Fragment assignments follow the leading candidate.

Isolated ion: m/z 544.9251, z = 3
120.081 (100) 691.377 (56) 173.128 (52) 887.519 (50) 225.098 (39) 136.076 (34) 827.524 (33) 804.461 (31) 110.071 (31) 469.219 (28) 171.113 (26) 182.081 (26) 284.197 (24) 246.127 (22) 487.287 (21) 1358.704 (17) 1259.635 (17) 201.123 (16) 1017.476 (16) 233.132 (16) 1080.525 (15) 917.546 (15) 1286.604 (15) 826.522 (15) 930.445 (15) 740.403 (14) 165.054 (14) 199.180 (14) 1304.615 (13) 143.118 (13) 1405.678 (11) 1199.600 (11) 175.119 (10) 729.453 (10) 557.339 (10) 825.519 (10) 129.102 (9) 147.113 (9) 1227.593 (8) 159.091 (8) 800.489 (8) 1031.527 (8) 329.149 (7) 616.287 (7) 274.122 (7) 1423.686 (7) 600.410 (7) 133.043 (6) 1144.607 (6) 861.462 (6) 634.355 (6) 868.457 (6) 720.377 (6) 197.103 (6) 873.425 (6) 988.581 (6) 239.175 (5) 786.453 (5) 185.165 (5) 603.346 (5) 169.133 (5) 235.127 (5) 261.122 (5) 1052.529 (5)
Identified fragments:
  182.081 y1 +Y
  329.149 y2 +F
  873.425 y6
  930.445 y7 +G
  1017.476 y8 +S
  225.098 b2 +HS
  469.219 b4 +PF
  616.287 b5 +F
  1304.615 b11
  1286.604 b11-H2O
  197.103 a2
  110.071 imm H
  120.081 imm F
  136.076 imm Y
Match: HSPFFSGYRPQFY (confidence 99%)
Mods: none; Chemical formula: C80H101N19O19; Matched intensity: 33%; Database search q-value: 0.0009; Order not fixed by the main ion series: H1-S2, P3-F4, Y8-Q11

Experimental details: The sample analysed here came from Nicotiana benthamiana. Sample conditions: material: leaf nuclear fractions and isolated Cajal bodies; extract: fluorescence-activated sorted nuclei and particles, crosslink reversed; method: label-free, Orbitrap Exploris 480, top20 HCD; pooled peak list. Protein cleavage by trypsin. Fragment peaks have been charge-reduced to 1+ wherever their charge could be determined.